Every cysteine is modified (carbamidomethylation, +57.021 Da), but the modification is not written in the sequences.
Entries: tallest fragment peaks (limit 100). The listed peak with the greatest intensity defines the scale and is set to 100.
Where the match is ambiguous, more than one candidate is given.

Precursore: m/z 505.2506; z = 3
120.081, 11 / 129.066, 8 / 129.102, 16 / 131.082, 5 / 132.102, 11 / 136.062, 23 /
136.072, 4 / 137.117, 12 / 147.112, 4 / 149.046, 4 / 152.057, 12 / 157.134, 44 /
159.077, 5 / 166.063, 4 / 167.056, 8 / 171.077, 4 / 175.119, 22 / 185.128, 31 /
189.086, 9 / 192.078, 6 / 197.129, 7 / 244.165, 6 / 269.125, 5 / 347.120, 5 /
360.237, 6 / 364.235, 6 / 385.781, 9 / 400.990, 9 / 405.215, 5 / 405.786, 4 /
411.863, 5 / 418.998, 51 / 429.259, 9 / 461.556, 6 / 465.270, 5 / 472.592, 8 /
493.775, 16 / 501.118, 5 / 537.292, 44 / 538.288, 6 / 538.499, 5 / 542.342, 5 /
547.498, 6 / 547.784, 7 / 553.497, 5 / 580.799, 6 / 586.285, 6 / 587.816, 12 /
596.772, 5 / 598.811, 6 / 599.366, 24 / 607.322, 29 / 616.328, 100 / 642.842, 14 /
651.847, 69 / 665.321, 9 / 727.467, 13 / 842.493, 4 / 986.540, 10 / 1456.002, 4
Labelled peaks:
175.119,y1
360.237,y3
586.285,y11^2
665.321,y13^2
185.128,b2
429.259,y4-H3PO4
542.342,y5-H3PO4
599.366,y6-H3PO4
727.467,y7-H3PO4
364.235,y7-H3PO4^2
842.493,y8-H3PO4
465.270,y9-H3PO4^2
986.540,y10-H3PO4
493.775,y10-H3PO4^2
537.292,y11-H3PO4^2
587.816,y12-H3PO4^2
616.328,y13-H3PO4^2
651.847,y14-H3PO4^2
157.134,a2
472.592,precursor-H3PO4^3
129.066,int(AG)
131.082,int(GT-CO)
159.077,int(GT)
171.077,int(TS-H2O)
189.086,int(TS)
347.120,int(SGSD)
Shortlist:
* LAGTSGSDKGLS(+79.97)GKR (very high, 99%)
Calculated mass: 1512.7297 Da
Error: +0.2 ppm
Backbone bonds with an ion: 4 of 14
Species: Homo sapiens
Order taken from the database: L1-A2, G3-T4, S5-S12, G13-K14

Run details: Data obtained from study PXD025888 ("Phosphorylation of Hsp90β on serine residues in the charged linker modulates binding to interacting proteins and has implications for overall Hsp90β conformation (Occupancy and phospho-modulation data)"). Sampled organism(s): Homo sapiens. Run on Orbitrap Fusion.